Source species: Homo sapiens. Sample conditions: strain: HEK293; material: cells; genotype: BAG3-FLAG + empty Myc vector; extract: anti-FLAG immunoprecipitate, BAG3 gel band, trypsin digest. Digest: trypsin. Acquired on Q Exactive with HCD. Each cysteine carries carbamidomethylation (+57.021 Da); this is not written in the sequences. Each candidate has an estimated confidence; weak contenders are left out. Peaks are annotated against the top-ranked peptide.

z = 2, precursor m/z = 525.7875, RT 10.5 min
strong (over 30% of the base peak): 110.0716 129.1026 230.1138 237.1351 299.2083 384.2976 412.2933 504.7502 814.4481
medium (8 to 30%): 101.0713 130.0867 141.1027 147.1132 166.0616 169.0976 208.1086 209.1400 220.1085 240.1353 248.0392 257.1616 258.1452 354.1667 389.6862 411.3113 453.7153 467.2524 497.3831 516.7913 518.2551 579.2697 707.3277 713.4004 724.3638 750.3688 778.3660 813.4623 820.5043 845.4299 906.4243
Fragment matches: 713.40 = y6+, 814.45 = y7+, 237.14 = b2+, 467.25 = y8-H2O++, 209.14 = a2+, 516.79 = precursor-H2O++, 101.07 = imm Q, 110.07 = imm H
Proposed sequence: VHTVVDRPQ, probability 25%
Measured neutral mass: 1049.560 Da